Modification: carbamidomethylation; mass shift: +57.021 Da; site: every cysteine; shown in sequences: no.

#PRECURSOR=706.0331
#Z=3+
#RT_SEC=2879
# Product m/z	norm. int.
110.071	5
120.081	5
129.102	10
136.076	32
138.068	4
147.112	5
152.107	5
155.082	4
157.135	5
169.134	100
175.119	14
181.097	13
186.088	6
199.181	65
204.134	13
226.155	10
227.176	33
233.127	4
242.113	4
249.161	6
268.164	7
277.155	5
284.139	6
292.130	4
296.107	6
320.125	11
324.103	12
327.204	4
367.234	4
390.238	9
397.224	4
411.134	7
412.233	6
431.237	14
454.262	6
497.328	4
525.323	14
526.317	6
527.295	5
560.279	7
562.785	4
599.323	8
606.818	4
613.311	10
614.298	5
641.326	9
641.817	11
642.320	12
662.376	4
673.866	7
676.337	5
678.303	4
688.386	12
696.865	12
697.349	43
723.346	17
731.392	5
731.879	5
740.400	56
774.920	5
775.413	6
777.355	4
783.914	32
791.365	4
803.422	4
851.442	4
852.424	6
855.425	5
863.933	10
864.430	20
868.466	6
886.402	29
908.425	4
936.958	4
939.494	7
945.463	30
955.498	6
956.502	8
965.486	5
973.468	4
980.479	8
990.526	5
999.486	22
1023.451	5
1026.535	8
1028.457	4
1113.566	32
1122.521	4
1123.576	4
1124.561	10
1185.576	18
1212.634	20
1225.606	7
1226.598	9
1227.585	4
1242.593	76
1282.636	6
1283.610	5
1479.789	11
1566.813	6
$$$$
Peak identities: 147.112 is y1, 204.134 is y2, 152.107 is y3^2, 527.295 is y5, 641.326 is y6, 868.466 is y8, 939.494 is y9, 1026.535 is y10, 1113.566 is y11, 1212.634 is y12, 606.818 is y12^2, 1479.789 is y15, 740.400 is y15^2, 1566.813 is y16, 783.914 is y16^2, 945.463 is y18^2, 227.176 is b2, 390.238 is b3, 791.365 is b7, 863.933 is b16^2, 129.102 is y1-18, 851.442 is y8-17, 731.392 is y15-18^2, 731.879 is y15-17^2, 774.920 is y16-18^2, 775.413 is y16-17^2, 936.958 is y18-17^2, 855.425 is b16-17^2, 199.181 is a2, 242.113 is int. SPG, 268.164 is int. PGL, 367.234 is int. PGLV, 411.134 is int. YCS, 454.262 is int. PGLVS, 110.071 is imm H, 136.076 is imm Y, 864.430 is b16^2 isotope
Interpretation: IIYCSPGLVSSANLNHSVGK
Match confidence: 0.99
Close rivals: none in contention
Modifications: only the fixed ones
Theoretical neutral mass: 2115.0783 Da
Precursor mass error: -0.4 ppm
Share of listed intensity explained: 42%
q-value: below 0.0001
Measured neutral mass: 2115.077 Da
Stretches of unproven order: P6-G7, N13-L14

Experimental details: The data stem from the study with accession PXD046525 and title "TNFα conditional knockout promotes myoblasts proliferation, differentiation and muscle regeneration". organism=Mus musculus. Sample conditions: material: primary myoblasts; genotype: floxed control (Tnf flox); time: 2 days differentiation; extract: nuclear protein fraction. Enzyme used for proteolysis: trypsin. MS/MS on Orbitrap Exploris 480, fragmentation by HCD.